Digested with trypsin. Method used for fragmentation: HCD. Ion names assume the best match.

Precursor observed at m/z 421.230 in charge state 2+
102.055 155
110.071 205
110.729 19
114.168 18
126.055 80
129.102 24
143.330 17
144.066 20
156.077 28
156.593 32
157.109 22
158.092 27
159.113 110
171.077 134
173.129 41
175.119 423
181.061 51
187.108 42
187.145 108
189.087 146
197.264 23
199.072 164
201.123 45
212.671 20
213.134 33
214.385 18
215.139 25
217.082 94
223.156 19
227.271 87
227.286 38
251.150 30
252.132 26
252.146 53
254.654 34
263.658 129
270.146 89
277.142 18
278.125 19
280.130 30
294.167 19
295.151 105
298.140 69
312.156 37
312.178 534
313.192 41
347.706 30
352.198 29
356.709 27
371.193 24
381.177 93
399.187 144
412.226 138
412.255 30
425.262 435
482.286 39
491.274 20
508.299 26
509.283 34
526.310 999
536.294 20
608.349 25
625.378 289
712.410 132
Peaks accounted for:
y1 175.119
y2 312.178
y3 425.262
y4 526.310
y4 2+ 263.658
y5 625.378
y5 2+ 313.192
y6 712.410
y6 2+ 356.709
b2 217.082
y1-H2O 157.109
y1-NH3 158.092
y2-H2O 294.167
y2-NH3 295.151
y4-H2O 508.299
y4-NH3 509.283
y4-H2O 2+ 254.654
y5-NH3 608.349
y6-H2O 2+ 347.706
b2-H2O 199.072
b3-H2O 298.140
b4-H2O 399.187
a1 102.055
a2 189.087
precursor-H2O 2+ 412.226
internal SV-CO 159.113
internal VT-CO 173.129
internal SV 187.108
internal TI-CO 187.145
internal VT 201.123
internal TI 215.139
internal IH-CO 223.156
internal IH 251.150
internal TIH 352.198
imm H 110.071
Likeliest peptide: ESVTIHR (prob. 99%)
Chemical formula: C35H60N12O12; Bond coverage: 6 of 6